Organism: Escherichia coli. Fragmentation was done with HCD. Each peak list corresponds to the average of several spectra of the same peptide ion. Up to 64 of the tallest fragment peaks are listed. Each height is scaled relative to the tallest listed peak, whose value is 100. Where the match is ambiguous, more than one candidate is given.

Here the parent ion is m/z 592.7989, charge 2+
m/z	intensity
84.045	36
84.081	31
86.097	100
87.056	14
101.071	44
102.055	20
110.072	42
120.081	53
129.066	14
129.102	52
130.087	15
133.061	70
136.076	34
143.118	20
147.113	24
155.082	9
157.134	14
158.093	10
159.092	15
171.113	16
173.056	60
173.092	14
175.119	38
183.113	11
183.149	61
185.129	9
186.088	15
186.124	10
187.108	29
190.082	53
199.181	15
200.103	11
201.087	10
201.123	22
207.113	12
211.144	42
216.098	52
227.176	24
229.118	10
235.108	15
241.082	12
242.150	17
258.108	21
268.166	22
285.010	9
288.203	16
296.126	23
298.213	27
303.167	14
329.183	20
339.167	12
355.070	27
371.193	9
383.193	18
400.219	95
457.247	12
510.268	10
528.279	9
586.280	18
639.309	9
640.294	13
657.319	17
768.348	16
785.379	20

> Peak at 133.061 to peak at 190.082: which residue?
The step is 57.021; glycine (G) has residue mass 57.021 and matches it.

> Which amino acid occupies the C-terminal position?
Residue: asparagine (N).

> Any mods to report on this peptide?
None.

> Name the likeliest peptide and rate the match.
- TNLQEAQPLGN (confidence 99%)

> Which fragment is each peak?
* 84.045 = imm(E-18)
* 86.097 = imm(L/I)
* 87.056 = imm(N)
* 101.071 = imm(Q)
* 102.055 = imm(E)
* 133.061 = y1
* 173.056 = y2-17
* 190.082 = y2
* 216.098 = b2
* 268.166 = internal PLG
* 303.167 = y3
* 329.183 = b3
* 371.193 = internal LQE
* 383.193 = y4-17
* 400.219 = y4
* 457.247 = b4
* 528.279 = y5
* 586.280 = b5
* 639.309 = b6-18
* 640.294 = b6-17
* 657.319 = b6
* 768.348 = b7-17
* 785.379 = b7

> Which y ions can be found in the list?
y1, y2, y3, y4 and y5.

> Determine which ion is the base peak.
What appears at m/z 86.097 is imm(L/I), namely the immonium ion of leucine or isoleucine.

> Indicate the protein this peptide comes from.
Outer membrane porin F (ompF, P02931), residues 219 to 229.

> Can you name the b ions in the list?
b2, b3, b4, b5, b6 and b7.